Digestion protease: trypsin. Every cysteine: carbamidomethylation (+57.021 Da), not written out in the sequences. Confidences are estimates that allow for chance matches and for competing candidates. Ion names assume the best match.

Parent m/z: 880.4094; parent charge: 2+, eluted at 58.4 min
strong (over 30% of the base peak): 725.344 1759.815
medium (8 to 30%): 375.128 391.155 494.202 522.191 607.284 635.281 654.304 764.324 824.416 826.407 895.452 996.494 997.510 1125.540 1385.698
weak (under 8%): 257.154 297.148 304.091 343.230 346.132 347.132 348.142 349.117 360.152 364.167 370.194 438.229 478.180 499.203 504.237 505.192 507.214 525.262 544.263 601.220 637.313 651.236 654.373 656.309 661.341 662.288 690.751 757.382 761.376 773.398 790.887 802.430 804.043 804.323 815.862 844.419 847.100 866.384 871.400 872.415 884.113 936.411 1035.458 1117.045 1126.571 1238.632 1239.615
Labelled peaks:
* 304.09 = b3
* 375.13 = b4
* 438.23 = y3
* 525.26 = y4
* 607.28 = a6
* 635.28 = b6
* 654.30 = y5
* 725.34 = y6
* 757.38 = y14^2+
* 764.32 = b7
* 824.42 = y7
* 871.40 = prec-H2O^2+
* 895.45 = y8
* 936.41 = b9
* 996.49 = y9
* 1125.54 = y10
* 1238.63 = y11
* 1385.70 = y12
* 1759.82 = prec
Plausible peptides:
#1 MDGAFIETAVAESYQK (confidence 99%)
Modifications: none | Chemical formula: C77H118N18O27S | Theoretical neutral mass: 1758.8135 Da | Mass error: -5.2 ppm | Cleavages seen: 12 of 15 | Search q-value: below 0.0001 | Measured neutral mass: 1758.804 Da | Stretches of unproven order: M1-D2, Y14-K16